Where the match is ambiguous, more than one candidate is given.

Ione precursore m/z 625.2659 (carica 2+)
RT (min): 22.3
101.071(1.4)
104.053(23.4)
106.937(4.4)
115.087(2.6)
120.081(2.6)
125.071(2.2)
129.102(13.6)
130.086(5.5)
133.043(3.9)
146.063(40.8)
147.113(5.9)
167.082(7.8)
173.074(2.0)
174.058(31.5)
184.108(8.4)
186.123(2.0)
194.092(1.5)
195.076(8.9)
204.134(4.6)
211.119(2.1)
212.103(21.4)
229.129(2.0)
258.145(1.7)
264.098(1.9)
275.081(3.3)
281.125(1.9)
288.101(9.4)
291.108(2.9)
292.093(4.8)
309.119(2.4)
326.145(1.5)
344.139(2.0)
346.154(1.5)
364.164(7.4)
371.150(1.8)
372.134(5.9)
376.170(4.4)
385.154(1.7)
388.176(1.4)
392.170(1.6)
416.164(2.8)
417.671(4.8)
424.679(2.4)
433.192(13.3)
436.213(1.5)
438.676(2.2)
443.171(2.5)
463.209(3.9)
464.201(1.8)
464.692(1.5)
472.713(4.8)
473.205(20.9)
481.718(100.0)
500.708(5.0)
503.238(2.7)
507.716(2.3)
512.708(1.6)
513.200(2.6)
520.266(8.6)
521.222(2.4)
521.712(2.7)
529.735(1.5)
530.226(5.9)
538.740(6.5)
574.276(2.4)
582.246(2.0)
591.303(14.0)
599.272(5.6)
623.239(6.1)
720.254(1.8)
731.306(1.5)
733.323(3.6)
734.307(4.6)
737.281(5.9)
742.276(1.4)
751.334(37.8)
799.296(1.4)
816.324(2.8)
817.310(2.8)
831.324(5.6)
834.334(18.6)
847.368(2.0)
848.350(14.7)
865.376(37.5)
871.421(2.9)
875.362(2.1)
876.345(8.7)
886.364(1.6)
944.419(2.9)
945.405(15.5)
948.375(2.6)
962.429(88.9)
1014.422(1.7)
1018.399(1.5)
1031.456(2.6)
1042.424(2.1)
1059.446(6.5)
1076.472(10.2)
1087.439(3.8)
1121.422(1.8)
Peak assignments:
mz,ion
147.11,y1
204.13,y2
364.16,y3
520.27,y4
591.30,y5
751.33,y6
376.17,y6^2
865.38,y7
433.19,y7^2
962.43,y8
481.72,y8^2
1076.47,y9
538.74,y9^2
174.06,b1
288.10,b2
385.15,b3
886.36,b7
129.10,y1-H2O
130.09,y1-NH3
186.12,y2-H2O
346.15,y3-H2O
503.24,y4-NH3
574.28,y5-NH3
734.31,y6-NH3
848.35,y7-NH3
424.68,y7-NH3^2
945.41,y8-NH3
473.21,y8-NH3^2
1059.45,y9-NH3
530.23,y9-NH3^2
146.06,a1
184.11,internal NP-CO
212.10,internal NP
275.08,internal NC(+57.02)
326.15,internal NPN
372.13,internal PNC(+57.02)
388.18,internal C(+57.02)AR
443.17,internal PNC(+57.02)A
599.27,internal PNC(+57.02)AR
104.05,M immonium
133.04,C(cam) immonium
Candidate sequences:
* (+42.01)-MNPNC(+57.02)ARC(+57.02)GK, 99%
Chemical formula: C47H80N18O16S3 | Protein: LIM and SH3 domain protein 1 (Lasp1, Q61792) | Observed mass: 1248.517 Da | Residues whose order the peaks leave open: none

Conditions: Sample species: Mus musculus. Digestion was done with trypsin. Fragmentation by HCD.